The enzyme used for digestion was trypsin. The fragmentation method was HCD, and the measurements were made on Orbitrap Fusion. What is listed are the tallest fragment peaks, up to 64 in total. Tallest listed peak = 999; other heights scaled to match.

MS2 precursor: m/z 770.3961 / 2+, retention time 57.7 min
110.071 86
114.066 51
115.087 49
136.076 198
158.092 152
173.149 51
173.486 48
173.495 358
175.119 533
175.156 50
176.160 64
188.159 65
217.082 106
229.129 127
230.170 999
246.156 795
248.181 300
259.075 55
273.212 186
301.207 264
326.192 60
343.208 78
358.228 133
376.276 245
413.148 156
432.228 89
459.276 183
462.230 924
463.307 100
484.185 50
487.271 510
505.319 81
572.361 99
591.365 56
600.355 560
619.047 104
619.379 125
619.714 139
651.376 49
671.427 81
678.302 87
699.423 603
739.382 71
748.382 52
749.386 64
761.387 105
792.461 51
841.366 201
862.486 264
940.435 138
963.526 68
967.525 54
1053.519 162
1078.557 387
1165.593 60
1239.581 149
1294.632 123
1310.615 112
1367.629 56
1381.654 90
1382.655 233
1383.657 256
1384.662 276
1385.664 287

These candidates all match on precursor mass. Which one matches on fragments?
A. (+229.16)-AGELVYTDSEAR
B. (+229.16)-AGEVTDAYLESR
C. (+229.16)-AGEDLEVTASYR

A, that is, (+229.16)-AGELVYTDSEAR. The b and y ion matches total 18 for A, 6 for B and 6 for C.

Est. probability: 0.99
Ion assignments: immonium Y = 136.08; y1-17 = 158.09; y1 = 175.12; TD internal = 217.08; y2-17 = 229.13; intact tag = 230.17; y2 = 246.16; a1 = 273.21; b1 = 301.21; b2 = 358.23; a3 = 459.28; y4 = 462.23; b3 = 487.27; a4 = 572.36; b4 = 600.36; a5 = 671.43; y6 = 678.30; b5 = 699.42; parent-18(2+) = 761.39; y7 = 841.37; b6 = 862.49; y8 = 940.44; b7 = 963.53; y9 = 1053.52; b8 = 1078.56; b9 = 1165.59; y11 = 1239.58; b10 = 1294.63